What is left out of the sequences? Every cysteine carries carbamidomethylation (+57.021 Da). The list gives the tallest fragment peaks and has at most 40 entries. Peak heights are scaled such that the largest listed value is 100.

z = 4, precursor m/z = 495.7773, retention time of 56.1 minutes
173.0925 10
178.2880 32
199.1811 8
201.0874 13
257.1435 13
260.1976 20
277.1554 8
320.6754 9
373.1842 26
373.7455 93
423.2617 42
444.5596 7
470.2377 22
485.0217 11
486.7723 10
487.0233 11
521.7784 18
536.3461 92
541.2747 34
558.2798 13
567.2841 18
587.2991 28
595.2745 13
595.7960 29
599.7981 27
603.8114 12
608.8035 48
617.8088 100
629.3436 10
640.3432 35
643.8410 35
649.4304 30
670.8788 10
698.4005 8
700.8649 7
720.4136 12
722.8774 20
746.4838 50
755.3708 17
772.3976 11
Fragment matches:
ion	m/z
y_2 +LK	260.20
y_3 +Y	423.26
y_4 +L	536.35
y_5 +L	649.43
y_6 +P	746.48
y_6 2+	373.75
y_11 2+	670.88
y_12 2+ +V	720.41
b_3 +TRD	373.18
b_4 +P	470.24
b_5 +A	541.27
b_6 +V	640.34
b_6 2+	320.68
b_7 +D	755.37
b_10 2+ +KYS	567.28
b_11 2+ +T	617.81
b_12 3+ +P	444.56
b_13 2+ +L	722.88
b_10-H2O 2+	558.28
b_11-H2O 2+	608.80
int. LY	277.16
Peptide call: TRDPAVDKYSTPLLYLK
Confidence: almost certain, 99%
Modifications: none | Formula: C91H146N22O27 | Precursor error: +3.7 ppm | Intensity explained: 70% | Bond coverage: 11 of 16 | Taxon: Escherichia coli | Precursor neutral mass: 1979.080 Da | Order not shown by the fragments: T1-D3, K8-S10, L16-K17

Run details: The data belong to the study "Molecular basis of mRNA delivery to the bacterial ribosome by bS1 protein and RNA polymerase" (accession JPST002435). Sample organism: Escherichia coli. The sample: fraction: peptide SEC fraction 9. Digestion protease: trypsin. Mass spectrometer: Orbitrap Fusion Lumos. Fragmentation method: HCD.